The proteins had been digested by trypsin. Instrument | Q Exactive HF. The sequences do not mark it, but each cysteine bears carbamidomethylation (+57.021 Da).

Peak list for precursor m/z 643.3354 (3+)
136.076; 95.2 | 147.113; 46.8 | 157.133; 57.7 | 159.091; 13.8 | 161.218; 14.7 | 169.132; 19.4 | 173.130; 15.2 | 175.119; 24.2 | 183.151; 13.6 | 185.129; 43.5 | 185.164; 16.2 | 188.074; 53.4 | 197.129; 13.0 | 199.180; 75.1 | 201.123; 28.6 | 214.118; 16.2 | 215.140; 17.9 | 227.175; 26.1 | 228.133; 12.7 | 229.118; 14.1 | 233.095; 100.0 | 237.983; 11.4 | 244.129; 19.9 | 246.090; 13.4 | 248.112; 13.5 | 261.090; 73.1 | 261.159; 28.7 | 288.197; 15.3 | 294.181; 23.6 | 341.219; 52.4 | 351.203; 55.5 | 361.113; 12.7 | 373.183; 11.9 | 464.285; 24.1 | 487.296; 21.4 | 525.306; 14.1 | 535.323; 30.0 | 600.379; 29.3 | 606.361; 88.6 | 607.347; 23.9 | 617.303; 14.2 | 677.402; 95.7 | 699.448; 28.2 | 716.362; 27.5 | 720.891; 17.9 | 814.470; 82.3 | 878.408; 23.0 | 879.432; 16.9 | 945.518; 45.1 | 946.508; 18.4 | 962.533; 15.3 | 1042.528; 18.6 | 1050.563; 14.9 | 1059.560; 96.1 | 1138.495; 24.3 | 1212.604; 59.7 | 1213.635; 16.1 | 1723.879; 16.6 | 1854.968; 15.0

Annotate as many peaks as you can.
136.076 = Y immonium, 147.113 = y1, 157.133 = internal IA-CO, 185.129 = internal IA, 201.123 = internal LD-CO, 214.118 = internal AAA, 229.118 = internal LD, 233.095 = a2, 244.129 = internal DK, 261.090 = b2, 294.181 = y2, 351.203 = y3, 464.285 = y4, 535.323 = y5, 606.361 = y6, 617.303 = b5, 677.402 = y7, 716.362 = b6, 879.432 = b7, 945.518 = y10-NH3, 962.533 = y10, 1138.495 = b10, 1212.604 = y12

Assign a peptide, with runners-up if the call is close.
MELDKVYSGDIAAAIGFK
Estimated confidence: 0.99
Lower-ranked matches: none in contention

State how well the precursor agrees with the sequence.
The calculated m/z comes out at 643.3326, for an error of +4.3 ppm.